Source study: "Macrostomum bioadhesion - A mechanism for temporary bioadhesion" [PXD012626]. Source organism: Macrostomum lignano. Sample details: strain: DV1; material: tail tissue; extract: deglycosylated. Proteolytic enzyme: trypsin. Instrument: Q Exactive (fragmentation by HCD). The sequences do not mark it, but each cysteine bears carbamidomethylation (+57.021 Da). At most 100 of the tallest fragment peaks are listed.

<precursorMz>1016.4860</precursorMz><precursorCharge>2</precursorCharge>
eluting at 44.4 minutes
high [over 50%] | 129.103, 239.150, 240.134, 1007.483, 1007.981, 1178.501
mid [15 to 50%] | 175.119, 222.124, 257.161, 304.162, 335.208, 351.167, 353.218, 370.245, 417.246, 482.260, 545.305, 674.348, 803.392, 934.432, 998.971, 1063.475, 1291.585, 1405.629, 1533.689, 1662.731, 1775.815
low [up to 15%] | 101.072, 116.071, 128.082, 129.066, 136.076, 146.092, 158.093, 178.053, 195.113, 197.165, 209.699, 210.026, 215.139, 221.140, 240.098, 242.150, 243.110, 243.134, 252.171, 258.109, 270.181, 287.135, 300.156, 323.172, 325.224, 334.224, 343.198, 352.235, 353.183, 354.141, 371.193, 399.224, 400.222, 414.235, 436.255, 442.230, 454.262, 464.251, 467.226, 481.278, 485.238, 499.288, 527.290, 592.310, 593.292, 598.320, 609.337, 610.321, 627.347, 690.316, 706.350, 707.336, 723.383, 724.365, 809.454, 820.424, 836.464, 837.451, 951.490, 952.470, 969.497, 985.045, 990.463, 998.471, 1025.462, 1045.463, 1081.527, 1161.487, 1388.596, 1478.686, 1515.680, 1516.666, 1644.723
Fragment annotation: 175.12 [y(1)]; 304.16 [y(2)]; 417.25 [y(3)]; 545.31 [y(4)]; 674.35 [y(5)]; 803.39 [y(6)]; 934.43 [y(7)]; 1063.48 [y(8)]; 1178.50 [y(9)]; 1291.59 [y(10)]; 1405.63 [y(11)]; 1533.69 [y(12)]; 1662.73 [y(13)]; 1775.82 [y(14)]; 257.16 [b(2)]; 370.25 [b(3)]; 499.29 [b(4)]; 627.35 [b(5)]; 969.50 [b(8)]; 158.09 [y(1)-17]; 287.14 [y(2)-17]; 400.22 [y(3)-17]; 527.29 [y(4)-18]; 1045.46 [y(8)-18]; 1388.60 [y(11)-17]; 1515.68 [y(12)-18]; 1516.67 [y(12)-17]; 1644.72 [y(13)-18]; 239.15 [b(2)-18]; 240.13 [b(2)-17]; 352.24 [b(3)-18]; 353.22 [b(3)-17]; 481.28 [b(4)-18]; 482.26 [b(4)-17]; 609.34 [b(5)-18]; 610.32 [b(5)-17]; 723.38 [b(6)-18]; 724.37 [b(6)-17]; 836.46 [b(7)-18]; 837.45 [b(7)-17]; 951.49 [b(8)-18]; 1081.53 [b(9)-17]; 101.07 [a(1)]; 1007.48 [parent-18(2+)]; 1007.98 [parent-17(2+)]; 215.14 [internal LE-28]; 240.10 [internal EQ-18]; 242.15 [internal QL]; 243.11 [internal QN]; 243.13 [internal LE]; 258.11 [internal EQ]; 353.18 [internal LEQ-18]; 371.19 [internal LEQ]; 485.24 [internal LEQN]
Leading candidate: QKLEQNLDEMEEQLER (confident, 99%)
Modifications: none; Chemical formula: C83H138N24O33S; Mass error: -0.2 ppm; Backbone bonds with an ion: 14 of 15; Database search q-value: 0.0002